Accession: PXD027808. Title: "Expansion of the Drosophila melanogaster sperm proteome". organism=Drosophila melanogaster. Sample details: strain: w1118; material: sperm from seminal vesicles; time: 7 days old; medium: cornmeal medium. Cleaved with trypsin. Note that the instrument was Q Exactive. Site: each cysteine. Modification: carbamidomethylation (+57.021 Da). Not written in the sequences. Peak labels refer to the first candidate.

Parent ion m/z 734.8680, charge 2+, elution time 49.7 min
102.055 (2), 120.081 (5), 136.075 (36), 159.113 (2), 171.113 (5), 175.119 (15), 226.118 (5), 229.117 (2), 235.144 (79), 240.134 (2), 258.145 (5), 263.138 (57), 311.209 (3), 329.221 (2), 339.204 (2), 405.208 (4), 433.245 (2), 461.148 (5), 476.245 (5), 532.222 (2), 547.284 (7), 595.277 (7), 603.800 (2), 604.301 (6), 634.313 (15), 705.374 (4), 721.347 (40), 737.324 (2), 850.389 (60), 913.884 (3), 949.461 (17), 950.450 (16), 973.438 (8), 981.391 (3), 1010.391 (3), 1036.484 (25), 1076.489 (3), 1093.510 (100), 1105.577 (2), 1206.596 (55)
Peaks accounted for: 175.119 (y1 +R), 405.208 (y3 +TE), 476.245 (y4 +A), 547.284 (y5 +A), 634.313 (y6 +S), 721.347 (y7 +S), 850.389 (y8 +E), 949.461 (y9 +V), 1036.484 (y10 +S), 1093.510 (y11 +G), 1206.596 (y12 +I), 603.800 (y12++), 263.138 (b2 +YV), 433.245 (b4 +IG), 1076.489 (y11-NH3), 235.144 (a2), 171.113 (internal-IG), 229.117 (internal-VE), 240.134 (internal-IGS-H2O), 258.145 (internal-IGS), 102.055 (immonium E), 136.075 (immonium Y)
Possible identities: {"YVIGSVESSAATER": "99%"}
Mods: none | Monoisotopic mass: 1467.7205 Da | Intensity explained: 87% | Backbone bonds with an ion: 11 of 13 | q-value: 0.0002 | Protein's organism: Drosophila melanogaster | Stretches of unproven order: Y1-V2, T12-E13